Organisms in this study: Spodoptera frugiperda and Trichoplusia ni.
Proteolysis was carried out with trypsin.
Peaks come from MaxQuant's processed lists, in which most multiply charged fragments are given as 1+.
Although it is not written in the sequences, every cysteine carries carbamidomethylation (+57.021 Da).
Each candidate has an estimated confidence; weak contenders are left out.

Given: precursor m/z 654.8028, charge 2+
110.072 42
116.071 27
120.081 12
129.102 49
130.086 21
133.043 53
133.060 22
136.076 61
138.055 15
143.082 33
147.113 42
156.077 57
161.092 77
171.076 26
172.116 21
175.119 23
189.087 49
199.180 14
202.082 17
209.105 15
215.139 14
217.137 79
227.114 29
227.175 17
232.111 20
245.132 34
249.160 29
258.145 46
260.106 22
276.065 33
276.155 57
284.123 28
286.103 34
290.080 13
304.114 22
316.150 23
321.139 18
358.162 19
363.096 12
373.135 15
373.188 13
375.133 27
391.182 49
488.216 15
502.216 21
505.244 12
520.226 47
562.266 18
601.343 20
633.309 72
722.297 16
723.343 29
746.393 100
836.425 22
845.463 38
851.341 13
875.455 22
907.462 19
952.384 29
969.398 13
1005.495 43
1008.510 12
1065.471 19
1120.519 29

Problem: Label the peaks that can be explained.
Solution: 147.113 y1 +K, 276.155 y2 +E, 391.182 y3 +D, 520.226 y4 +E, 633.309 y5 +L, 746.393 y6 +L, 845.463 y7 +V, 1005.495 y8 +C, 1120.519 y9 +D, 189.087 b2 +TS, 304.114 b3 +D, 129.102 y1-H2O, 130.086 y1-NH3, 258.145 y2-H2O, 502.216 y4-H2O, 171.076 b2-H2O, 286.103 b3-H2O, 161.092 a2, 358.162 int LED, 363.096 int SDC, 373.188 int CVL, 375.133 int DCV, 488.216 int DCVL, 133.043 Imm-C(cam)

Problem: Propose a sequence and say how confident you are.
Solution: TSDCVLLEDEK 0.99

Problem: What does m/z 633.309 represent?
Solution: m/z 633.309 is identified as y5, representing the last 5 residues (LEDEK), charge 1+.